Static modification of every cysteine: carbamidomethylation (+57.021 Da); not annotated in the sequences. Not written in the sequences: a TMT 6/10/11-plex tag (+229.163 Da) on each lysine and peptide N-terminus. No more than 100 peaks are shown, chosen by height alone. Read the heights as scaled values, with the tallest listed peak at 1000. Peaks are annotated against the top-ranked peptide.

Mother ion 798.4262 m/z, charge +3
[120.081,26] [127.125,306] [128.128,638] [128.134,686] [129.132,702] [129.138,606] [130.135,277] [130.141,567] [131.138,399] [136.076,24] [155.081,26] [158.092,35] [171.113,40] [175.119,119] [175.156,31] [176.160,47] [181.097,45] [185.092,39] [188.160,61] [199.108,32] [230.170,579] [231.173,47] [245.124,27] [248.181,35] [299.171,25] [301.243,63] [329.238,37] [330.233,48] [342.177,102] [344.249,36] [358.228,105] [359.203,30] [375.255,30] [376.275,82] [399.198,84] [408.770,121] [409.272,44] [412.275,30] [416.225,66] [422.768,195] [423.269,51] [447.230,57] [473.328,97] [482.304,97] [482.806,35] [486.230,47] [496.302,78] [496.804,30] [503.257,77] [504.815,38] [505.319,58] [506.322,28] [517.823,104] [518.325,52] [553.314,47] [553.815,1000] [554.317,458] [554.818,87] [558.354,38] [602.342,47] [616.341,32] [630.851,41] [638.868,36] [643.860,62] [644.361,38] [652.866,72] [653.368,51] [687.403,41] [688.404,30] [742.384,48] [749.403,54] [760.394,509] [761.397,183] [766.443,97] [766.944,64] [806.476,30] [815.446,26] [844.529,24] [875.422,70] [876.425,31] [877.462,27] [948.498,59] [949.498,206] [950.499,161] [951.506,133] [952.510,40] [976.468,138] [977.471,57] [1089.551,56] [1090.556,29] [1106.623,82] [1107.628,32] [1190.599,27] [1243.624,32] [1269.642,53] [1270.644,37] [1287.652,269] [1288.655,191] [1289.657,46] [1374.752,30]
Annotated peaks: 175.119 y1; 359.203 y3; 416.225 y4; 503.257 y5; 616.341 y6; 760.394 y8; 875.422 y9; 976.468 y10; 1089.551 y11; 1190.599 y12; 1287.652 y13; 358.228 b1; 844.529 b3; 422.768 b3²⁺; 496.302 b4²⁺; 1106.623 b5; 553.815 b5²⁺; 602.342 b6²⁺; 652.866 b7²⁺; 158.092 y1-NH3; 245.124 y2-NH3; 342.177 y3-NH3; 399.198 y4-NH3; 486.230 y5-NH3; 742.384 y8-H2O; 1269.642 y13-H2O; 643.860 b7-H2O²⁺; 330.233 a1; 155.081 GP internal; 171.113 PT-CO internal; 181.097 PT-H2O internal; 185.092 PS internal; 199.108 PT internal; 749.403 KEFD internal; 120.081 Imm-F; 230.170 whole tag; 127.125 reporter; 128.128 reporter; 128.134 reporter; 129.132 reporter; 129.138 reporter; 130.135 reporter; 130.141 reporter; 131.138 reporter; 231.173 whole tag iso1; 423.269 b3²⁺ iso1; 496.804 b4²⁺ iso1; 554.317 b5²⁺ iso1; 554.818 b5²⁺ iso2; 644.361 b7-H2O²⁺ iso1; 653.368 b7²⁺ iso1; 761.397 y8 iso1; 876.425 y9 iso1; 977.471 y10 iso1; 1090.556 y11 iso1; 1107.628 b5 iso1; 1270.644 y13-H2O iso1; 1288.655 y13 iso1; 1289.657 y13 iso2
Top candidate: QKEFDPTITDGSLSGPSR, 99%
Formula: C98[13C]8H171N25[15N]2O35
Intensity explained: 81%
Taxon: Mus musculus
Order taken from the database: K2-E3, G11-S12, P16-S17

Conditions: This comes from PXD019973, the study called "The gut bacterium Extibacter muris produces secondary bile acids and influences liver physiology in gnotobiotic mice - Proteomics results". Derived from Mus musculus. Peptides were produced with trypsin as the protease. Instrument: Q Exactive HF.